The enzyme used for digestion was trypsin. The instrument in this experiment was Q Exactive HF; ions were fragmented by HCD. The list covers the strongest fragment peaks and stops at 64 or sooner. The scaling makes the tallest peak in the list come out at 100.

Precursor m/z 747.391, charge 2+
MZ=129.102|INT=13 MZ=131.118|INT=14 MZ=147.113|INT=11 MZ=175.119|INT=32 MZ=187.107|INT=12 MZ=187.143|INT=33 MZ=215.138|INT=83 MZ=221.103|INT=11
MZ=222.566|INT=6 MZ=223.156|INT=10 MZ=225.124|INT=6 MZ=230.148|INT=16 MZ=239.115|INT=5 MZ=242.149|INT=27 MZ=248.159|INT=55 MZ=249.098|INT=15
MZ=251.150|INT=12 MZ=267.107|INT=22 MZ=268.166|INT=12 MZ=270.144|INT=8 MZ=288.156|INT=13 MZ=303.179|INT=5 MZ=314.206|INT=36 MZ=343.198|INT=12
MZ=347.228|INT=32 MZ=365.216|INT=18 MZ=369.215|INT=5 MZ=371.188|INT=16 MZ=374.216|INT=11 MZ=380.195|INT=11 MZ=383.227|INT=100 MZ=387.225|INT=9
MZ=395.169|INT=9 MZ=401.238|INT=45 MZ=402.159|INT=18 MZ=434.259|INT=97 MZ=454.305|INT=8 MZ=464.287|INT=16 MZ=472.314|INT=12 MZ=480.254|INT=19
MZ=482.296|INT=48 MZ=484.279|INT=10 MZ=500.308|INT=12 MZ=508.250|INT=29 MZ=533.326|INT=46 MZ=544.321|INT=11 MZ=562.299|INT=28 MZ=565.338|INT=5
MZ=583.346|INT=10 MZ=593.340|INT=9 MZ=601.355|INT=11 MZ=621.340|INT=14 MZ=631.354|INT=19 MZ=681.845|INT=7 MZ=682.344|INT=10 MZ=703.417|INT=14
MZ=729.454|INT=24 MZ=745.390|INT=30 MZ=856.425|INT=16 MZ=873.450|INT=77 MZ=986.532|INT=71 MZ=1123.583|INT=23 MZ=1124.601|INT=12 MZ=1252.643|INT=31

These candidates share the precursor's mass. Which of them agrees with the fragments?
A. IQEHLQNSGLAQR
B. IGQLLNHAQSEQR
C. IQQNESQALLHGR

The answer is A, IQEHLQNSGLAQR.

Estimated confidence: confident
Identified fragments:
mz,ion
175.119,y1+
225.124,b2-NH3+
242.149,b2+
303.179,y2+
343.198,a3+
371.188,b3+
374.216,y3+
380.195,internal EHL
395.169,internal QEH
480.254,a4+
508.250,b4+
544.321,y5+
562.299,y10++
593.340,a5+
621.340,b5+
631.354,y6+
681.845,y12-H2O++
682.344,y12-NH3++
745.390,y7+
856.425,y8-NH3+
873.450,y8+
986.532,y9+
1123.583,y10+
1252.643,y11+